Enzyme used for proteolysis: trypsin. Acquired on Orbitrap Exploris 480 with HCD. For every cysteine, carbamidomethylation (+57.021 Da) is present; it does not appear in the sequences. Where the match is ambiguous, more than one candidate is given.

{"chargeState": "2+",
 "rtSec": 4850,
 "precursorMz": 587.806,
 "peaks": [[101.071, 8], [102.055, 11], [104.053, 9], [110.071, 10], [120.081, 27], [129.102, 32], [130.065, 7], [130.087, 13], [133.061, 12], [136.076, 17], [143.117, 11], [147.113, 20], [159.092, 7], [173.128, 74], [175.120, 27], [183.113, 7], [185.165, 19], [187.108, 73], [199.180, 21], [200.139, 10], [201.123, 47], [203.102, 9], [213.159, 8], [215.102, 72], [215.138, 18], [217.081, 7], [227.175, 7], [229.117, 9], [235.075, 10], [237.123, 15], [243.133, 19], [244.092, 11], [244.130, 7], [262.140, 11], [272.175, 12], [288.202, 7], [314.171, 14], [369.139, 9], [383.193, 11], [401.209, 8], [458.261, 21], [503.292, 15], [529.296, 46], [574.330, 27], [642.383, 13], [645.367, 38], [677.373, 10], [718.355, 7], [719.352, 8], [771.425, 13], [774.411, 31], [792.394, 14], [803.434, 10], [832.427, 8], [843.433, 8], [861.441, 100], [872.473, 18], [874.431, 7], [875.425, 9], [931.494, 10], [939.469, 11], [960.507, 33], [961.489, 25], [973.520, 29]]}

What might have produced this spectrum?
{"DVVSEAASQLR": "almost certain"}

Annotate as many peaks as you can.
m/z 101.071: Q immonium
m/z 102.055: E immonium
m/z 175.120: y1
m/z 187.108: a2
m/z 215.102: b2
m/z 288.202: y2
m/z 314.171: b3
m/z 383.193: b4-H2O
m/z 503.292: y4
m/z 574.330: y5
m/z 645.367: y6
m/z 774.411: y7
m/z 843.433: y8-H2O
m/z 861.441: y8
m/z 960.507: y9

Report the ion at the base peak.
The signal at m/z 861.441 is annotated y8: the last 8 residues (SEAASQLR), charge 1+.

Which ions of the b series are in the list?
b2 and b3.

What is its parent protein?
Chromosome partition protein Smc (smc, Q1MKC5, Rhizobium johnstonii), residues 709 to 719 (shared; other genes: 1).

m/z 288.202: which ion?
m/z 288.202 is assigned as y2, that is, the last 2 residues (LR), charge 1+.